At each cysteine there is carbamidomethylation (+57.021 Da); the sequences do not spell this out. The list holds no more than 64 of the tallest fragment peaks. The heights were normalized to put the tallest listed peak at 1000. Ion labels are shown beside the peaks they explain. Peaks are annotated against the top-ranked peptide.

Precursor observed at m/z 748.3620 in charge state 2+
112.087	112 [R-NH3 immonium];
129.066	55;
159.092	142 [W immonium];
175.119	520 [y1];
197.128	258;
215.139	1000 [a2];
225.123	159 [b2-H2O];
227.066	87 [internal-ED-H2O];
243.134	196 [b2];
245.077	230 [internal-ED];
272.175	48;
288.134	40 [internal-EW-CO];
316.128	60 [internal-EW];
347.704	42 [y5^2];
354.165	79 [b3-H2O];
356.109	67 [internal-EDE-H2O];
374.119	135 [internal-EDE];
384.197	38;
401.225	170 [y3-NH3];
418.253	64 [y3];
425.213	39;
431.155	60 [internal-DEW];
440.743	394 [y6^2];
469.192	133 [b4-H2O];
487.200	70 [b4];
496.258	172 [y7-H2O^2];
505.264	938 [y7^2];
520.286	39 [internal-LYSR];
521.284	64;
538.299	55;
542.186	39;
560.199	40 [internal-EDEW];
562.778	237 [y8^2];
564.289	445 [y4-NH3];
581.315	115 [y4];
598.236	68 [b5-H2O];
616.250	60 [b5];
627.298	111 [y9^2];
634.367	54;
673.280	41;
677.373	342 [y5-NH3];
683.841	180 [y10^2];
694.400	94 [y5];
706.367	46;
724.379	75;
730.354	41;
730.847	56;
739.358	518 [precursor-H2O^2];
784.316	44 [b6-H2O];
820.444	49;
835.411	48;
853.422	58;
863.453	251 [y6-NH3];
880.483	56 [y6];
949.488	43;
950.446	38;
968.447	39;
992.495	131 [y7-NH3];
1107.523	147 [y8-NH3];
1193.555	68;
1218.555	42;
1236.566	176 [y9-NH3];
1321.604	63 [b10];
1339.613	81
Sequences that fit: {"EIEDEWLYSRR": 0.99}
Molecular formula: C66H98N18O22
Calculated monoisotopic mass: 1494.7103 Da
Precursor error: -0.6 ppm
Bond coverage: 9 of 10
Neutral mass: 1494.709 Da

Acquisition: Which fragmentation method? HCD. These are synthetic peptides, not a digest.